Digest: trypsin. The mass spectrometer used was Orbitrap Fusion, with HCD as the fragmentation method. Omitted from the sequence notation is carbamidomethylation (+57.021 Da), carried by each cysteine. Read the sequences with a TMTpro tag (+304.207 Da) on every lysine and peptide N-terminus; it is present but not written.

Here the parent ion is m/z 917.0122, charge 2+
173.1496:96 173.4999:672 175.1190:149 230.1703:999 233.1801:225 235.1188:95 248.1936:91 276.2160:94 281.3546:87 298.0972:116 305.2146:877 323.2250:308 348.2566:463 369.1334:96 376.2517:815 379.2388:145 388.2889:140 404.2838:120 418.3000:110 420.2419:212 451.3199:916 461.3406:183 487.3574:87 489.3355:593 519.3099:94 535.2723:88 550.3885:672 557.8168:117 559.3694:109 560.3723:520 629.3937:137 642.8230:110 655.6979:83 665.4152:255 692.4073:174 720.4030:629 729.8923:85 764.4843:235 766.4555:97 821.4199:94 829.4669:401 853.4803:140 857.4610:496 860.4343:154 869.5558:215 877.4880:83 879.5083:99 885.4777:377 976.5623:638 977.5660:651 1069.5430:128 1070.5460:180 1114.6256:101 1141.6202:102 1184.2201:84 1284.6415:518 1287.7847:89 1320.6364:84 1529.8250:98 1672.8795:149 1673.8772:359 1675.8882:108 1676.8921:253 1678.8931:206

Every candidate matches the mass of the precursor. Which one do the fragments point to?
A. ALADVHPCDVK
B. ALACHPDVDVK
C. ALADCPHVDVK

The answer is B. Matching b and y ions: 6 for A, 13 for B and 9 for C.

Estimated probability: 99%
Peak labels: 451.32 y1, 550.39 y2, 665.42 y3, 764.48 y4, 879.51 y5, 976.56 y6, 376.25 b1, 489.34 b2, 560.37 b3, 720.40 b4, 857.46 b5, 1069.54 b7, 535.27 b7^2, 348.26 a1, 461.34 a2, 692.41 a4, 829.47 a5, 369.13 int. ACH, 305.21 intact tag, 977.57 y6 isotope